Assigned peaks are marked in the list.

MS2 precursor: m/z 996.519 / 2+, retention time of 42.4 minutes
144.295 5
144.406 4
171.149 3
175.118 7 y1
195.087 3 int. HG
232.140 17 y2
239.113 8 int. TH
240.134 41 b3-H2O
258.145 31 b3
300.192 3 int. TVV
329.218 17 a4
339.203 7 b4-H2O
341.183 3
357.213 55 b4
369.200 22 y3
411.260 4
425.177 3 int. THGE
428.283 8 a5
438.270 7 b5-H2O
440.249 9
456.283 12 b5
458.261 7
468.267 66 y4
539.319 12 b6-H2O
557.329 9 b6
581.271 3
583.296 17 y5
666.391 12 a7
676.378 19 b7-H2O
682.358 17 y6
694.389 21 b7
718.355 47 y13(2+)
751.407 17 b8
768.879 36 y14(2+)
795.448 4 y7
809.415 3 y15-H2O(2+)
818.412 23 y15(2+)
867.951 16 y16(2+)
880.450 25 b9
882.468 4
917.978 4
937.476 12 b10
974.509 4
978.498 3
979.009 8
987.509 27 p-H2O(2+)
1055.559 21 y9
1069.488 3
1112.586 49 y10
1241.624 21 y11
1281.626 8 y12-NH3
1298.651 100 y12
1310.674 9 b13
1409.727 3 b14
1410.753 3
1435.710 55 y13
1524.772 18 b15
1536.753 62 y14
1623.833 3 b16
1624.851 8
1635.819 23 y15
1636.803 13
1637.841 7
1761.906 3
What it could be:
* GTVVVTHGEGPYIVDVHGR (0.99)
Share of listed intensity explained: 91%
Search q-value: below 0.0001
From protein: Aminotransferase (Pden_3984, A1B956)
Species: Paracoccus denitrificans
Neutral mass: 1991.023 Da
Order taken from the database: G1-V3, P11-Y12

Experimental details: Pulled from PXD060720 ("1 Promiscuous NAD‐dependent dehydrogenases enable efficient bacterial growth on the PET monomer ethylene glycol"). The sample was sourced from Paracoccus denitrificans SD1. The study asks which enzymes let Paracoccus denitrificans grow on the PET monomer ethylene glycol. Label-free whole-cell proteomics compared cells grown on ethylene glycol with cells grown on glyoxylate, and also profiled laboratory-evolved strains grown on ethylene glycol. Sample details: material: cells. Digestion: trypsin. Peptides were fragmented with HCD and the spectra were recorded on Orbitrap Exploris 480.